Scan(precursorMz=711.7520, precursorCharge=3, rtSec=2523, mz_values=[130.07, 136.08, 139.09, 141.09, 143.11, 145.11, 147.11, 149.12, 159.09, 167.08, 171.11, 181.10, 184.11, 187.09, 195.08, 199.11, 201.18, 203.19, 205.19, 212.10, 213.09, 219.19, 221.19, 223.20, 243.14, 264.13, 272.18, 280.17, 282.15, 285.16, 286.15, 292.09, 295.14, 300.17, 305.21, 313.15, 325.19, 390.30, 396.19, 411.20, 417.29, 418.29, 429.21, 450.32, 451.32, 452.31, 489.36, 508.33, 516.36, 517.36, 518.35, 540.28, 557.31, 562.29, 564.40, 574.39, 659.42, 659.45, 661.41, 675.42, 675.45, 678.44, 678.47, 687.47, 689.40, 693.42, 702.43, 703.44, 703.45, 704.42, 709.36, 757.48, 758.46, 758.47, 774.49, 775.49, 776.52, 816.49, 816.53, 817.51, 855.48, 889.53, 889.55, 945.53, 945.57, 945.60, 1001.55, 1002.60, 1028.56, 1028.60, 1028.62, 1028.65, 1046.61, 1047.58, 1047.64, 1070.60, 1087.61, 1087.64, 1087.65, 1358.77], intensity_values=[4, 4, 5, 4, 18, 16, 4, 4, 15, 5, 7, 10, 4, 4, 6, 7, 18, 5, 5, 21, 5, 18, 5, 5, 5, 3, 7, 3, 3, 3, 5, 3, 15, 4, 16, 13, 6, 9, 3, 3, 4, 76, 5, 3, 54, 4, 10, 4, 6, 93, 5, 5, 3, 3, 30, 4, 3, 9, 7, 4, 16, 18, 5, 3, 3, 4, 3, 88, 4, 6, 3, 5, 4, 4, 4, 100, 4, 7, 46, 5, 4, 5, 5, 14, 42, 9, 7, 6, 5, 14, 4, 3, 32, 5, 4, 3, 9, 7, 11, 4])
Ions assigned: 451.32 y1 +K[iTRAQ8plex], 564.40 y2 +L, 678.44 y3 +N, 775.49 y4 +P, 1087.64 y7 +PTN, 418.29 b1 +[iTRAQ8plex]-L, 517.36 b2 +V, 703.45 b3 +W, 816.53 b4 +I, 945.57 b5 +E, 1046.61 b6 +T, 1358.77 b9 +PTN, 661.41 y3-NH3, 758.47 y4-NH3, 1070.60 y7-NH3, 1028.60 b6-H2O, 390.30 a1, 489.36 a2, 675.45 a3, 171.11 int TP-CO, 181.10 int TP-H2O, 184.11 int NP-CO, 199.11 int TP, 212.10 int NP, 243.14 int IE, 272.18 int WI-CO, 286.15 int VW, 295.14 int PTN-H2O, 300.17 int WI, 313.15 int PTN, 325.19 int PNL, 411.20 int WIE-H2O, 429.21 int WIE, 159.09 immonium W, 305.21 tag ion
Matches:
1. [iTRAQ8plex]-LVWIETPTNPNLK[iTRAQ8plex] (0.99)
Molecular formula: C85[13C]14H161N23[15N]2O26
Monoisotopic mass: 2132.2455 Da
Mass error: -5.3 ppm
Bond coverage: 10 of 12
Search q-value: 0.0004
Organism: Felis catus
Residues whose order the peaks leave open: P7-N9

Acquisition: Biological source: Felis catus. Experimental condition: time: 7 days post-infection. The sample was digested using trypsin. What were the spectra measured on? TripleTOF 5600.